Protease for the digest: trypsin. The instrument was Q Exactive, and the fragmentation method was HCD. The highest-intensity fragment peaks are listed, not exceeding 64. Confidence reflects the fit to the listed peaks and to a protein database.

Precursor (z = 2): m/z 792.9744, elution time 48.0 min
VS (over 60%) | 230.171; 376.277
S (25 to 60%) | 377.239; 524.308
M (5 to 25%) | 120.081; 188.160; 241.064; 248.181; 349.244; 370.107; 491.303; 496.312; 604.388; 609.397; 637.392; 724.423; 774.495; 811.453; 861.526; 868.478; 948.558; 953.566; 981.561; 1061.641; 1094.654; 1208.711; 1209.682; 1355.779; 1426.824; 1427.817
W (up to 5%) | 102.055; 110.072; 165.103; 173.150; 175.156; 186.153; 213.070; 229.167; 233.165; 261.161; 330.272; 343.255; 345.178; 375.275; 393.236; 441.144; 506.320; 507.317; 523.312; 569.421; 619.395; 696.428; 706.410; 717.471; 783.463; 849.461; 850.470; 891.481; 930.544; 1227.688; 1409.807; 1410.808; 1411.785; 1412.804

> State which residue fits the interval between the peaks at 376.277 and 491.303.
The gap amounts to 115.026; the matching residue is aspartate (D) at residue mass 115.027.

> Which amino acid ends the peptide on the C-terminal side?
Lysine, i.e. K.

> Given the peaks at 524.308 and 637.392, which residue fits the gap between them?
Between the peaks lies a gap of 113.084, matching leucine or isoleucine (L/I), for which the residue mass is 113.084.

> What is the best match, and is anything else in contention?
(tmt)-FFLSSGLIDK(tmt), very high

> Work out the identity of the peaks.
120.081 (immonium F) | 230.171 (intact tag) | 233.165 (int. FL-CO) | 261.161 (int. FL) | 345.178 (int. LSSG) | 349.244 (a1) | 376.277 (y1) | 377.239 (b1) | 491.303 (y2) | 496.312 (a2) | 524.308 (b2) | 604.388 (y3) | 609.397 (a3) | 637.392 (b3) | 696.428 (a4) | 706.410 (b4-H2O) | 717.471 (y4) | 724.423 (b4) | 774.495 (y5) | 783.463 (a5) | 811.453 (b5) | 850.470 (b6-H2O) | 861.526 (y6) | 868.478 (b6) | 930.544 (y7-H2O) | 948.558 (y7) | 953.566 (a7) | 981.561 (b7) | 1061.641 (y8) | 1094.654 (b8) | 1208.711 (y9) | 1209.682 (b9)

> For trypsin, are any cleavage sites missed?
No missed sites.

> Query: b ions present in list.
b1, b2, b3, b4, b5, b6, b7, b8 and b9.

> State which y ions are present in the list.
y1, y2, y3, y4, y5, y6, y7, y8 and y9.

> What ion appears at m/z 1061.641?
Peak m/z 1061.641 -> y8: the last 8 residues (LSSGLIDK), charge 1+.